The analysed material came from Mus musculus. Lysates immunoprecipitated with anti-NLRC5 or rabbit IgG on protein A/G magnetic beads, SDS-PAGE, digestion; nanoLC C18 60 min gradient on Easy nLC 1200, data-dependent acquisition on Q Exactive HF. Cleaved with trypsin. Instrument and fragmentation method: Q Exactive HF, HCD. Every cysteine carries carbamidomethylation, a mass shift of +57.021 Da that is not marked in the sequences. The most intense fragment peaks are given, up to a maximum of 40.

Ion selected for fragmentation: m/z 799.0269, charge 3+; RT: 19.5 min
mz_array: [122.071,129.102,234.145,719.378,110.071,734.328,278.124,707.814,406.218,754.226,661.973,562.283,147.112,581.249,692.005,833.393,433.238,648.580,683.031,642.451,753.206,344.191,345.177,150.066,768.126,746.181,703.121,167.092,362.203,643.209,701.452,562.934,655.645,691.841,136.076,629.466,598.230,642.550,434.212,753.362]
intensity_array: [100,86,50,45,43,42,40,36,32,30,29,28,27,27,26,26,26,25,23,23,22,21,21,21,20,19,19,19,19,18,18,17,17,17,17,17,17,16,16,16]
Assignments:
mz,ion
147.112,y1 +K
234.145,y2 +S
362.203,y3 +Q
433.238,y4 +A
562.283,y5 +E
734.328,y7 +GD
833.393,y8 +V
581.249,b5
129.102,y1-H2O
344.191,y3-H2O
345.177,y3-NH3
110.071,imm(H)
136.076,imm(Y)
Match: [+27.9949]-HQGVMVGM[+15.9949]GQKDSYVGDEAQSK
P(correct): 30%
Precursor neutral mass: 2394.059 Da